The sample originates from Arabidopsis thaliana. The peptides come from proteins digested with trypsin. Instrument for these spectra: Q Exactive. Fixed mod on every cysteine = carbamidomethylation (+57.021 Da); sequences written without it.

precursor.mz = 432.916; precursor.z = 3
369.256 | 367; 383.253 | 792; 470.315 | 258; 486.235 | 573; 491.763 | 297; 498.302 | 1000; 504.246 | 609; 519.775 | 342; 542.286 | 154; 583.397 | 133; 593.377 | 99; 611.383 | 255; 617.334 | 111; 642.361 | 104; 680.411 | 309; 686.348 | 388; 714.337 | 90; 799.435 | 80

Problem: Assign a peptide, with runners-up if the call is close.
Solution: {"RVLELS(-h2o)LEEAR": "highly likely"}

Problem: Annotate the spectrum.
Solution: b3 (369.256), y4-H2O (486.235), b4 (498.302), y4 (504.246), a5 (583.397), b5-H2O (593.377), b5 (611.383), y5 (617.334), b6 (680.411), y6 (686.348), y7 (799.435)

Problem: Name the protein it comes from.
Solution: Chaperone protein ClpC1, chloroplastic (CLPC1, Q9FI56), residues 179 to 189; it is shared, with other genes numbering 5.

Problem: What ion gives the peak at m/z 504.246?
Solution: mz=504.246; ion=y4; description=the last 4 residues (EEAR), charge 1+